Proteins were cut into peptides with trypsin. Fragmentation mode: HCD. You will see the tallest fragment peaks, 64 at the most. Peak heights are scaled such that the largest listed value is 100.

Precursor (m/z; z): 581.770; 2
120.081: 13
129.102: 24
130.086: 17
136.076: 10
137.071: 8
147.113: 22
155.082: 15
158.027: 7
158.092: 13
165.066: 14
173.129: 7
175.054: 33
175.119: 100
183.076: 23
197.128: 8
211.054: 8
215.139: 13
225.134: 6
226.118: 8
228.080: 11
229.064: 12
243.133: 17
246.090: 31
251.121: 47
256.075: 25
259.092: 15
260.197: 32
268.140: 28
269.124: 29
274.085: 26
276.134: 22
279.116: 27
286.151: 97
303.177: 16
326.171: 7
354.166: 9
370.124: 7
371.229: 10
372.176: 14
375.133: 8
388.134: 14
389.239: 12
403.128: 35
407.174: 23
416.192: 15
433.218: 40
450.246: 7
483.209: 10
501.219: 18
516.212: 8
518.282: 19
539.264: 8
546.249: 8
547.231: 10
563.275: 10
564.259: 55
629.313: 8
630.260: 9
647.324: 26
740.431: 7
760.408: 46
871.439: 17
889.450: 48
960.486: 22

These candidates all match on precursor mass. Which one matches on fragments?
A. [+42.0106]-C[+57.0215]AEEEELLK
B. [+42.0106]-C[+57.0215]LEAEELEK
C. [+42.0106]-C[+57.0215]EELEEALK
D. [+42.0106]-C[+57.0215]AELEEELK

Answer: D
Matched b and y ions stand at 7 for A, 6 for B, 3 for C and 11 for D.

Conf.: 0.99
Fragment annotation: 147.113 [y1], 260.197 [y2], 389.239 [y3], 518.282 [y4], 647.324 [y5], 760.408 [y6], 889.450 [y7], 960.486 [y8], 274.085 [b2], 403.128 [b3], 516.212 [b4], 129.102 [y1-H2O], 130.086 [y1-NH3], 371.229 [y3-H2O], 629.313 [y5-H2O], 871.439 [y7-H2O], 256.075 [b2-H2O], 175.054 [a1], 246.090 [a2], 375.133 [a3], 354.166 [ELE-H2O internal], 370.124 [EEE-H2O internal], 372.176 [ELE internal], 388.134 [EEE internal], 501.219 [ELEE internal]